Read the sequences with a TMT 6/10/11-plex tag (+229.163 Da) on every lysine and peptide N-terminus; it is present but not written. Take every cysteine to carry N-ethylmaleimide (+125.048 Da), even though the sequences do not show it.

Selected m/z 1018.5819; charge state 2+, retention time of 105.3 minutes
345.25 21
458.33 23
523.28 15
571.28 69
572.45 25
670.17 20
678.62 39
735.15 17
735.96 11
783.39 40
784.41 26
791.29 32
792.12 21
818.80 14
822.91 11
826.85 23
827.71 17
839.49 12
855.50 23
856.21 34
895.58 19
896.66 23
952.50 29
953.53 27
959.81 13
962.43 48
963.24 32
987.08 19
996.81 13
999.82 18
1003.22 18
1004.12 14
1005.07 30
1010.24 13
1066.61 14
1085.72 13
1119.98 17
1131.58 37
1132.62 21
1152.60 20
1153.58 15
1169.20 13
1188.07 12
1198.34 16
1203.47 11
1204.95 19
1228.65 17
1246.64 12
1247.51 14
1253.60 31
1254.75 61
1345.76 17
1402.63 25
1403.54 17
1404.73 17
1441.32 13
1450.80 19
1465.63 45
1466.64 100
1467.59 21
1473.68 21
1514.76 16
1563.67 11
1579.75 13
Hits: {"DILPDTSLGGPAFFK": "almost certain"}
Modifications: only the fixed ones
Chemical formula: C90[13C]8H152N18[15N]2O26
Calculated mass: 2035.1396 Da
Backbone bonds with an ion: 8 of 14
Residues the ladder does not order: P4-D5, S7-L8, G10-F13, F14-K15
Ions assigned: 523.28 y2 +FK, 895.58 y6, 952.50 y7 +G, 1152.60 y9 +SL, 1253.60 y10 +T, 1465.63 y12 +PD, 345.25 b1 +D, 458.33 b2 +I, 571.28 b3 +L, 783.39 b5 +PD, 1066.61 b8-H2O, 572.45 b3 isotope, 784.41 b5 isotope, 1153.58 y9 isotope

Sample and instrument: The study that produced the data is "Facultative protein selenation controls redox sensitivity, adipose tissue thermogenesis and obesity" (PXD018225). Sample organism: Mus musculus. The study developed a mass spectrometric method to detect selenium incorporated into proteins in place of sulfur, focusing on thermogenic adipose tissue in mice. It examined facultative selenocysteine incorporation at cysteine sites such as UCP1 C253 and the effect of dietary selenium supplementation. Digestion of the proteins employed trypsin. Data were collected with CID fragmentation on LTQ Orbitrap Velos. Fragment tolerance: 0.5 m/z.